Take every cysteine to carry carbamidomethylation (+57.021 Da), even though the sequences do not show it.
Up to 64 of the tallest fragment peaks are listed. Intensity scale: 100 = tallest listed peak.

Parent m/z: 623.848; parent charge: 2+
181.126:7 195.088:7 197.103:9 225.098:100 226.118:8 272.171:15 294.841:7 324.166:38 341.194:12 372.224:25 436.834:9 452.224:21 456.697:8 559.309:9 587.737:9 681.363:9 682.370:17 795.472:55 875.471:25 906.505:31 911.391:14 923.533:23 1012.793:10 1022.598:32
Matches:
- SHVQPLVNPQK, 0.90
Formula: C55H91N17O16 | Calculated monoisotopic mass: 1245.6830 Da | Intensity explained: 73% | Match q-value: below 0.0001 | Protein's organism: Chaetomium thermophilum | Order not fixed by the main ion series: S1-H2, P5-N8, P9-K11
Peak labels:
- b2, 225.098
- y7, 795.472
- b3, 324.166
- y9, 1022.598
- y8-NH3, 906.505
- b8, 875.471
- y3, 372.224
- y8, 923.533
- b4, 452.224
- a2, 197.103
- int QP, 226.118

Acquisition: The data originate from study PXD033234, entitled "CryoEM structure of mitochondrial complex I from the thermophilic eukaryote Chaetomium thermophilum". The sample was prepared from Thermochaetoides thermophila. Mitochondrial complex I was purified from the thermophilic fungus Chaetomium thermophilum for a cryo-EM structure study. A single proteomic run checks the protein composition of the purified complex. The sample: material: purified mitochondrial complex I. The protease used was trypsin. The mass spectrometer used was Orbitrap Fusion Lumos, with HCD as the fragmentation method.